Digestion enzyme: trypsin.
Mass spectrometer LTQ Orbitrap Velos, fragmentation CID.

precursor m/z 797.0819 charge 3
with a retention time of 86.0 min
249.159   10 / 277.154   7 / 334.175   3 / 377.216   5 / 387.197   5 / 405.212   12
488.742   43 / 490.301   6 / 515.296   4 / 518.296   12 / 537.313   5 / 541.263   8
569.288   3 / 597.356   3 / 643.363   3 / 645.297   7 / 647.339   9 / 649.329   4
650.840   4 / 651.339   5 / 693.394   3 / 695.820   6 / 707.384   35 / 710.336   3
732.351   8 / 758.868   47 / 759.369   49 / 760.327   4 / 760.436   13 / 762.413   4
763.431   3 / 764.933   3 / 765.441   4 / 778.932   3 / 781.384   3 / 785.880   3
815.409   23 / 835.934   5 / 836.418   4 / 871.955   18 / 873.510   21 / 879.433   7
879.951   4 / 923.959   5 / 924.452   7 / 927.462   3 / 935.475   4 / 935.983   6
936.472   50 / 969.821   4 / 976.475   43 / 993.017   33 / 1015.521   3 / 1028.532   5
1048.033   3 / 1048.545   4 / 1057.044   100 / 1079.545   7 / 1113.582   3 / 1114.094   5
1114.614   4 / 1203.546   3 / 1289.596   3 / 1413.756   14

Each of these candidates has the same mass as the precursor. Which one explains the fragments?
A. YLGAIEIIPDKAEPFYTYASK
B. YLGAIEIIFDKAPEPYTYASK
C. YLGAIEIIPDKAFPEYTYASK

A
b and y ions matched: 21 for A, 17 for B and 19 for C.

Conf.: 99%
Marked peaks: 249.159 a2+, 277.154 b2+, 334.175 b3+, 377.216 a4+, 387.197 b4-H2O+, 405.212 b4+, 488.742 y8++, 490.301 a5+, 518.296 b5+, 541.263 internal PDKAE, 569.288 y5+, 647.339 b6+, 707.384 b13++, 710.336 y12++, 732.351 y6+, 758.868 y13++, 759.369 y13++ isotope, 815.409 y14++, 871.955 y15++, 873.510 b8+, 927.462 y16-H2O++, 936.472 y16++, 976.475 y8+, 993.017 y17++, 1028.532 y18++, 1048.033 y19-H2O++, 1057.044 y19++, 1113.582 y20++, 1413.756 b13+